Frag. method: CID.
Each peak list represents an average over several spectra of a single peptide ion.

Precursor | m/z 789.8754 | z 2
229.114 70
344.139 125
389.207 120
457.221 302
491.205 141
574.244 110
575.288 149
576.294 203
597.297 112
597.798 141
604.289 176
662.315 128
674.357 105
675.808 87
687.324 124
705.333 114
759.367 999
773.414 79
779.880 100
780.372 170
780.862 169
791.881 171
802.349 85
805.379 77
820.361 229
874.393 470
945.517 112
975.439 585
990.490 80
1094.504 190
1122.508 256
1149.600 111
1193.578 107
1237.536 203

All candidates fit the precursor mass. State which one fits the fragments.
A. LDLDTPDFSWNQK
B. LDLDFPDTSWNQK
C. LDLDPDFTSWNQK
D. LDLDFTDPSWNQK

Result: D, LDLDFTDPSWNQK. The counts of b and y ions that match are 8 for A, 10 for B, 8 for C and 14 for D.

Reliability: 99%
Assignments: 389.207 = y3 | 575.288 = y4 | 662.315 = y5 | 759.367 = y6 | 874.393 = y7 | 975.439 = y8 | 1122.508 = y9 | 1237.536 = y10 | 675.808 = y11^2+ | 229.114 = b2 | 457.221 = b4 | 604.289 = b5 | 705.333 = b6 | 820.361 = b7 | 687.324 = b6-H2O | 802.349 = b7-H2O | 576.294 = a5 | 780.862 = precursor-H2O^2+ | 344.139 = internal DLD | 491.205 = internal DLDF